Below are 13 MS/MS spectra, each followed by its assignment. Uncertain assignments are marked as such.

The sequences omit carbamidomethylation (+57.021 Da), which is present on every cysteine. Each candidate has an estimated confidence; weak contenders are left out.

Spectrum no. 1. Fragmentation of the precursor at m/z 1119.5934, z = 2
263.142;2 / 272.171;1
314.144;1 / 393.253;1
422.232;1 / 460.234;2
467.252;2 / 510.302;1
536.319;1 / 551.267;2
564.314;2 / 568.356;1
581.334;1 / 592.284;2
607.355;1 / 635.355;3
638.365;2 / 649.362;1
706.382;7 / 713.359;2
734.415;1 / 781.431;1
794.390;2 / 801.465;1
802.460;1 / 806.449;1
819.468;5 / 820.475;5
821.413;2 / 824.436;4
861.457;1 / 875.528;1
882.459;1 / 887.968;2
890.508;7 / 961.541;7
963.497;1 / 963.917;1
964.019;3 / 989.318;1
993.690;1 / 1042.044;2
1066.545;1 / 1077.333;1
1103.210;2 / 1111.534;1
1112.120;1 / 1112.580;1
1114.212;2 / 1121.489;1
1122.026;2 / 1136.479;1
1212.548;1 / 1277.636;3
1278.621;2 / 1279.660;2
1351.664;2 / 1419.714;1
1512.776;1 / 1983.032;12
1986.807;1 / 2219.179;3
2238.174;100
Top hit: GVVGPGPAAIAAPGGGGAGPPAVGGGGGR - highly likely, 90%
Calculated mass: 2237.1665 Da | Error: +2.6 ppm | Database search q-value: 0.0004 | Source protein: Oxysterol-binding protein 1 (Osbp, Q3B7Z2) | Order taken from the database: G1-V3, P5-G6, P13-G15, G16-G19, P20-V23, G24-R29
What each peak is:
  460.234 y6
  467.252 b6
  536.319 a7
  564.314 b7
  607.355 a8
  635.355 b8
  706.382 b9
  801.465 b10-H2O
  819.468 b10
  820.475 b10 13C
  824.436 y10
  890.508 b11
  961.541 b12
  963.497 y25^2+
  1066.545 y14
  1277.636 y17
  1419.714 y19
  1983.032 y26
  2238.174 p

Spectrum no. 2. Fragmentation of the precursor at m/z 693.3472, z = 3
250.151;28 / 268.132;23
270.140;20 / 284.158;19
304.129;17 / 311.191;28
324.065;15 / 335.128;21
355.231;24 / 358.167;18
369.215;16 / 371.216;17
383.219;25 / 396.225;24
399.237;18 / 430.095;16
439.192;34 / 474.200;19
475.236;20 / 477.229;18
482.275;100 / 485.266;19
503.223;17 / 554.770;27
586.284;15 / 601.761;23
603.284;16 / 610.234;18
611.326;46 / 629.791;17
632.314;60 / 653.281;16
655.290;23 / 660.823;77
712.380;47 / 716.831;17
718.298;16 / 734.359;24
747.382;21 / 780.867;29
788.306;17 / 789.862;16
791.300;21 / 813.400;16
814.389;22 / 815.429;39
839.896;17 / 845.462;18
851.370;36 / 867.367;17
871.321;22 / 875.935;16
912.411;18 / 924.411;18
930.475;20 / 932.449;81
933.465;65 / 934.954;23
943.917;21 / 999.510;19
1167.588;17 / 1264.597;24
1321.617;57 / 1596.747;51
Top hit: LPTAVFEGPSFGYTEHAVR - highly likely, 90%
Calculated mass: 2077.0269 Da | Error: -3.4 ppm | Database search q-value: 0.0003 | Order taken from the database: L1-E7, P9-S10, G12-Y13, H16-R19
What each peak is:
  369.215 int(PTAV)
  439.192 int(TEHA)
  482.275 y4
  611.326 y5
  632.314 y11^2+
  660.823 y12^2+
  712.380 y6
  716.831 y13-NH3^2+
  789.862 y14-H2O^2+
  815.429 b8
  839.896 y15-NH3^2+
  932.449 y8
  999.510 b10
  1596.747 b15

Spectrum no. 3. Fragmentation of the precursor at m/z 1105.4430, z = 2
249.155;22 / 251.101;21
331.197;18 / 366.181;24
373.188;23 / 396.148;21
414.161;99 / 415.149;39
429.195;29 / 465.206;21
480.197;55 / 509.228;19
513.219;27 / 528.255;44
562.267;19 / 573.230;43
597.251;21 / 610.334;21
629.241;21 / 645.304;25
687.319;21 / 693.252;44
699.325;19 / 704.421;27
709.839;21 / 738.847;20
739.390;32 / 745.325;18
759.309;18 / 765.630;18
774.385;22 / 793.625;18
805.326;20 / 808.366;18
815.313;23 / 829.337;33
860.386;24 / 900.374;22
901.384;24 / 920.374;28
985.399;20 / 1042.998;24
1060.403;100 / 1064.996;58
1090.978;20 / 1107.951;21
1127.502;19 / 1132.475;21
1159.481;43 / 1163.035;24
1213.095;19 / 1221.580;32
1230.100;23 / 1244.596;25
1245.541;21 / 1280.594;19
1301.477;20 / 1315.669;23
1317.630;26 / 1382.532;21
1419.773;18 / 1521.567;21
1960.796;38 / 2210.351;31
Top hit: SYYIYDDMVCAADYDMSK - highly likely, 90%
Calculated mass: 2208.8690 Da | Error: +1.1 ppm | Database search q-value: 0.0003 | Source protein: Serine protease 40 (Prss40, A6H6T1) | Order taken from the database: S1-Y2, I4-D6, A12-K18
What each peak is:
  251.101 b2
  396.148 b3-H2O
  414.161 b3
  805.326 b6
  829.337 y7
  900.374 y8
  901.384 y8 13C
  920.374 b7
  1060.403 y9
  1132.475 b9-H2O
  1159.481 y10

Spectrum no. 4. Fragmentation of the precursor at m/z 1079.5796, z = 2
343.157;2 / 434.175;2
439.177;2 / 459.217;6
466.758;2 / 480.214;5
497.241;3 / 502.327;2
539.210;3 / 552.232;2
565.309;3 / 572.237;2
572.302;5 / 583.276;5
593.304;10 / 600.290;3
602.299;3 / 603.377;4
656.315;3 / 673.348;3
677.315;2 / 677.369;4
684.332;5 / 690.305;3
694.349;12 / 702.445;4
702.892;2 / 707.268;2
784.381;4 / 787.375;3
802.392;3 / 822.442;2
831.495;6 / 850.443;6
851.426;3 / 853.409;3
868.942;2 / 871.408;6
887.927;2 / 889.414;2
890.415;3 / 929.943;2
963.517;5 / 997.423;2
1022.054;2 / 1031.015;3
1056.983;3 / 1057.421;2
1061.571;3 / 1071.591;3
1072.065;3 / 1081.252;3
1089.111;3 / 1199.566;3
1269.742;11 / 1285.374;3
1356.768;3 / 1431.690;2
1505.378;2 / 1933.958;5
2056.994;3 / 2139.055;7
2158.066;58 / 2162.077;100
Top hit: VGTNDLTTSPVELEVTTIIR - highly likely, 90%
Calculated mass: 2157.1529 Da | Error: -3.8 ppm | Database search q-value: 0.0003 | Source protein: Serine protease 55 (Prss55, Q14BX2) | Order taken from the database: V1-L6, P10-L13, T17-R20
What each peak is:
  502.327 y4
  572.302 a6
  583.276 b6-NH3
  600.290 b6
  603.377 y5
  684.332 b7-NH3
  702.445 y6
  784.381 b8-H2O
  802.392 b8
  831.495 y7
  871.408 b9-H2O
  889.414 b9
  1269.742 y11
  1356.768 y12

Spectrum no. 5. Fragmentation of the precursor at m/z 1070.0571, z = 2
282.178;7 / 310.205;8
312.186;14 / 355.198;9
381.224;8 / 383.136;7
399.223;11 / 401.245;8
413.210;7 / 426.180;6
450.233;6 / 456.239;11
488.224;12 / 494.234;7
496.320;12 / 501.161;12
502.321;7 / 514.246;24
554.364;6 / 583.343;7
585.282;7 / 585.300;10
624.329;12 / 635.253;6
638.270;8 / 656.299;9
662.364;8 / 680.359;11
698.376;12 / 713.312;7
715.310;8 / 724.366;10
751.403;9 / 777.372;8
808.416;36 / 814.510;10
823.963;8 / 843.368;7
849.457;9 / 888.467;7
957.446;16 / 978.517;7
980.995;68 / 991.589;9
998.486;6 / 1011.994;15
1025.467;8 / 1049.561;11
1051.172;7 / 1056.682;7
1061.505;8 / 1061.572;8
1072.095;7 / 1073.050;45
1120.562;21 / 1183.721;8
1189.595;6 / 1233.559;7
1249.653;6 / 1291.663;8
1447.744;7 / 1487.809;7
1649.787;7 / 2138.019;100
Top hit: SEYIYGENQLQDVQVLLK - about even, 60%; PSIDVTFKTGM(+15.99)QRCLTLR - less likely, 15%
The fragments do not clearly separate these candidates.
What each peak is (first sequence):
  583.343 y10-H2O^2+
  638.270 b5-H2O
  656.299 b5
  713.312 b6
  814.510 y7
  1183.721 y10

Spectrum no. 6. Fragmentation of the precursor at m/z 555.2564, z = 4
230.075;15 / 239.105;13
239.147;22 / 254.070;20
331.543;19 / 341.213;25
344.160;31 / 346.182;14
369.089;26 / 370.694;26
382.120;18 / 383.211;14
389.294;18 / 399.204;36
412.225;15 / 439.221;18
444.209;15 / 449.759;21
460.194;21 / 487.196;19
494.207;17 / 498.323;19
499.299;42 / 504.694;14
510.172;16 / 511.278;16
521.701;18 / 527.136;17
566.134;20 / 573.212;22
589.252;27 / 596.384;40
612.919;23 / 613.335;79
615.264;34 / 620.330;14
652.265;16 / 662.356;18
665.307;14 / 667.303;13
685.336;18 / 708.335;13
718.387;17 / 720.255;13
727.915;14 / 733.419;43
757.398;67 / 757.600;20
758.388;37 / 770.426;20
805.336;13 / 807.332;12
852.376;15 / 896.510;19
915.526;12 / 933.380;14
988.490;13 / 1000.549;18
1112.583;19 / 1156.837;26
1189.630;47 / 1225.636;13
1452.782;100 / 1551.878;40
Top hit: CQKICDQWDNLGSLTHSR - highly likely, 90%
Calculated mass: 2217.0055 Da | Error: -4.1 ppm | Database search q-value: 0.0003 | Source protein: Alpha-actinin-4 (Actn4, P57780) | Order taken from the database: C1-D6, W8-L11, G12-S13, L14-T15, H16-R18
What each peak is:
  370.694 y7-NH3^2+
  399.204 y3
  613.335 y5
  757.398 y7
  805.336 b6
  933.380 b7

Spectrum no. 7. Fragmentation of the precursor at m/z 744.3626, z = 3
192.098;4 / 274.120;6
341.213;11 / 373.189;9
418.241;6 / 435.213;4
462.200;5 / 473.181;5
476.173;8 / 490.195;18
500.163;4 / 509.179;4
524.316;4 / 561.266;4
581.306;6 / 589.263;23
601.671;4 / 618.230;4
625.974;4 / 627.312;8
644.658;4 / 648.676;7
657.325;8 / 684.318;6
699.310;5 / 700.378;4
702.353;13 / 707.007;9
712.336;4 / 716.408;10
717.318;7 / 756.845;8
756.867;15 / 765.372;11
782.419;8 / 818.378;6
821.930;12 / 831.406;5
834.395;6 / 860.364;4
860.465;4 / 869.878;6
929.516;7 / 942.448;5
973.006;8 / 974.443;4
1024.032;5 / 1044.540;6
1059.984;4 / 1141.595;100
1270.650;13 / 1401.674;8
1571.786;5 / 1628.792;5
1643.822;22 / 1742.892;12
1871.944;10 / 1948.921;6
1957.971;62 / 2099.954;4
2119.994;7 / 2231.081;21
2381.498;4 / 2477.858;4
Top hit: ICSEVLQMEPDNVNALKDR - almost certain, 99%
Calculated mass: 2230.0722 Da | Error: -2.8 ppm | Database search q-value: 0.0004 | Source protein: DnaJ homolog subfamily C member 3 (Dnajc3, Q91YW3) | Order taken from the database: I1-C2, S3-E4, N12-V13, N14-L16, K17-R19
What each peak is:
  274.120 b2
  373.189 int(LQM)
  418.241 y3
  462.200 a4
  490.195 b4
  561.266 a5
  589.263 b5
  627.312 y11-NH3^2+
  702.353 b6
  716.408 y6
  756.867 y13-NH3^2+
  765.372 y13^2+
  821.930 y14^2+
  929.516 y8
  1044.540 y9
  1141.595 y10
  1270.650 y11
  1401.674 y12
  1957.971 y17
  2099.954 y18-H2O
  2231.081 p

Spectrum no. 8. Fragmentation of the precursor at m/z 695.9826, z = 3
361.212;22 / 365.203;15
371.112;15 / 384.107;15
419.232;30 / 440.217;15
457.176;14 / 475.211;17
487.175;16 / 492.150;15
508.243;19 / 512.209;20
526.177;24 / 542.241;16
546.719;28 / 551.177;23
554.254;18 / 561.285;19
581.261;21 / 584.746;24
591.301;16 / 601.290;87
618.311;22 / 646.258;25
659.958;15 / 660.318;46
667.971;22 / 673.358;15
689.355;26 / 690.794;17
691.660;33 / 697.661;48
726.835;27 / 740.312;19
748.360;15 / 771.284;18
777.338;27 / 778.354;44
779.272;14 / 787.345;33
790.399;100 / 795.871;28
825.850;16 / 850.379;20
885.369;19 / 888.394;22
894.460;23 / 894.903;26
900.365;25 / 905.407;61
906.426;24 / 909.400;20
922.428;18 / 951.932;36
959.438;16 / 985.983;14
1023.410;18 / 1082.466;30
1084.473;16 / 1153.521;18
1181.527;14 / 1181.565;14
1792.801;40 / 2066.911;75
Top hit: KADGASAFCDCLTAQESVR - highly likely, 90%
Calculated mass: 2084.9255 Da | Error: +0.2 ppm | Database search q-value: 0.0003 | Source protein: Septin-10 (Septin10, Q8C650) | Order taken from the database: K1-A7, C9-D10, C11-L12, Q15-E16, S17-R19
What each peak is:
  361.212 y3
  512.209 b10^2+
  581.261 y10-NH3^2+
  601.290 b7
  618.311 y5
  689.355 y6
  748.360 b8
  790.399 y7
  1023.410 b10

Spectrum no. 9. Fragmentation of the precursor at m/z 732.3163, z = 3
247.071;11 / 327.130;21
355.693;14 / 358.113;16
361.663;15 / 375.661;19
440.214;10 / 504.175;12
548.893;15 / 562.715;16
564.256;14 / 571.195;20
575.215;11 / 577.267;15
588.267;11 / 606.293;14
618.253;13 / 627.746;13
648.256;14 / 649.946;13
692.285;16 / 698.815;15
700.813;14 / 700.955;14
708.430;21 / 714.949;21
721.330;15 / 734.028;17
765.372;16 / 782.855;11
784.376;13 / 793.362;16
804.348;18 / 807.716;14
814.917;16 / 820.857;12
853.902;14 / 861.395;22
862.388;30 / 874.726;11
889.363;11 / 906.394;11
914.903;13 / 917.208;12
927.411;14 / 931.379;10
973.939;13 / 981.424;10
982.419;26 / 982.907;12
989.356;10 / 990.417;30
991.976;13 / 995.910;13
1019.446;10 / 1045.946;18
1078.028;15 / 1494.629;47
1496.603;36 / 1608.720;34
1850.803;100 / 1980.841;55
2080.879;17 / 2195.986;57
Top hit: NTEENLELQMEDCEERR - highly likely, 90%
Calculated mass: 2193.9267 Da | Error: +0.2 ppm | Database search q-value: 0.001 | Source protein: Coiled-coil domain-containing protein 183 (Ccdc183, A2AJB1) | Order taken from the database: E7-R17
What each peak is:
  327.130 b3-H2O
  504.175 int(QMED)
  571.195 b5-NH3
  618.253 y9-NH3^2+
  804.348 y12^2+
  861.395 y13^2+
  981.424 y15-H2O^2+
  990.417 y15^2+
  1494.629 y11
  1850.803 y14
  2080.879 y16

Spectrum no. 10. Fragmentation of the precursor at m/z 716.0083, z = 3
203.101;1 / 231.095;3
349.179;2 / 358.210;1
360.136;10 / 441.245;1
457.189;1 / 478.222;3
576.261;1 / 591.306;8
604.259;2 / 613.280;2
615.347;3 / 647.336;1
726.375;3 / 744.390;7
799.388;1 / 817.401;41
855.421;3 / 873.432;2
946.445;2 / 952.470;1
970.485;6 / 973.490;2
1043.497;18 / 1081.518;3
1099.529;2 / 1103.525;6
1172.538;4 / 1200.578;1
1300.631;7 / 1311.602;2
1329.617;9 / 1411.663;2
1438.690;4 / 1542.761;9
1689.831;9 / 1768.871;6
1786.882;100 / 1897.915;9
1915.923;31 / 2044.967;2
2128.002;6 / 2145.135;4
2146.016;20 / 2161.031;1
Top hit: TEEPFIEKEPEPELESSR - almost certain, 99%
Calculated mass: 2145.0114 Da | Error: -3.9 ppm | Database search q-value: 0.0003 | Source protein: Sperm equatorial segment protein 1 (Spesp1, Q9D5A0) | Order taken from the database: I6-E7, P12-E13, S16-R18
What each peak is:
  203.101 a2
  231.095 b2
  349.179 y3
  358.210 int(PFI)
  360.136 b3
  457.189 b4
  478.222 y4
  576.261 a5
  591.306 y5
  604.259 b5
  615.347 int(PFIEK)
  744.390 int(PFIEKE)
  799.388 y7-H2O
  817.401 y7
  946.445 y8
  1043.497 y9
  1103.525 b9
  1172.538 y10
  1200.578 b10
  1300.631 y11
  1311.602 b11-H2O
  1329.617 b11
  1411.663 y12-H2O
  1542.761 y13
  1689.831 y14
  1768.871 y15-H2O
  1786.882 y15
  1897.915 y16-H2O
  1915.923 y16
  2044.967 y17
  2146.016 p

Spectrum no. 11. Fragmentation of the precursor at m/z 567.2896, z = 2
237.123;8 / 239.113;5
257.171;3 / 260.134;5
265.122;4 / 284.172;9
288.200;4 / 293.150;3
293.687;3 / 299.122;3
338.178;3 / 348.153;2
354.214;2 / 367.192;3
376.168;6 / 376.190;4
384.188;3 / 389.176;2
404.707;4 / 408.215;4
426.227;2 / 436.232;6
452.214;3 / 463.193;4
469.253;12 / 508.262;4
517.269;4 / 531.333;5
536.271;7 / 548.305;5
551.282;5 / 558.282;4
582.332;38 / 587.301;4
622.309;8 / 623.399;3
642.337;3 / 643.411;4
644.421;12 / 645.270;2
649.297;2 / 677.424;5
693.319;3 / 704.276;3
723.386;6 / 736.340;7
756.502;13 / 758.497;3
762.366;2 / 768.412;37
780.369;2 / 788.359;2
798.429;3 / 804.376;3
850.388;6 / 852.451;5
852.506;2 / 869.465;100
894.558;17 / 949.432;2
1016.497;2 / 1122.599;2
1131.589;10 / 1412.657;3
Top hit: TYTWLNAHK - almost certain, 99%
Calculated mass: 1132.5665 Da | Error: -1.7 ppm | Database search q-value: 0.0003 | Source protein: CD109 antigen (Cd109, Q8R422) | Order taken from the database: T1-Y2, N6-A7, H8-K9
What each peak is:
  237.123 a2
  265.122 b2
  284.172 y2
  338.178 y3-NH3
  348.153 b3-H2O
  426.227 y7-H2O^2+
  436.232 int(LNAH)
  469.253 y4
  508.262 y8-NH3^2+
  558.282 p-H2O^2+
  582.332 y5
  768.412 y6
  852.451 y7-NH3
  869.465 y7

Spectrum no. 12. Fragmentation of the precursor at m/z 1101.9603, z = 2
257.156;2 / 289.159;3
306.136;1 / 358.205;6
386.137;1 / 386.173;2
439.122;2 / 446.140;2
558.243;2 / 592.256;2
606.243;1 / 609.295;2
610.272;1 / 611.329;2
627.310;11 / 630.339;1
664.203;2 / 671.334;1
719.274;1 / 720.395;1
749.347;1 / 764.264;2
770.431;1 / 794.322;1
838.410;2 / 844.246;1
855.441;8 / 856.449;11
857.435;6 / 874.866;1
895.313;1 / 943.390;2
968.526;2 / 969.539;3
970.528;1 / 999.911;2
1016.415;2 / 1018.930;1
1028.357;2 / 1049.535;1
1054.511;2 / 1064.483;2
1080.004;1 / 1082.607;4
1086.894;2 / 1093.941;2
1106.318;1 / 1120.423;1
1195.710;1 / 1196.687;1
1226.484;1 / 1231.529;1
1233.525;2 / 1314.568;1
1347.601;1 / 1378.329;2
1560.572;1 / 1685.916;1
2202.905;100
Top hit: GFNHPCGCFCEPLPGDPNK - about even, 60%
What each peak is:
  358.205 y3
  609.295 y6-H2O
  610.272 y6-NH3
  627.310 y6
  999.911 y17^2+
  2202.905 p

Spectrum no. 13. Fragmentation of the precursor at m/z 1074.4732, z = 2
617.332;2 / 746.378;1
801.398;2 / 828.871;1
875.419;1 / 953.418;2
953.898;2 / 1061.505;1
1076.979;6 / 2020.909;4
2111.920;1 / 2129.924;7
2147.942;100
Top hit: IEEEGSEQEGGQEEGAGGLSR - about even, 60%
What each peak is:
  617.332 y7
  746.378 y8
  875.419 y9
  953.418 y19^2+
  2147.942 p

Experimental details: This one is from Mus musculus. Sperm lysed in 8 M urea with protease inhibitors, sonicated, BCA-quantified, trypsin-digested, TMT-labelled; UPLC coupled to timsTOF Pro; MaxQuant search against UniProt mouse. Cleaved with trypsin. Measured on timsTOF Pro. Peaks come from MaxQuant's processed lists, in which most multiply charged fragments are given as 1+.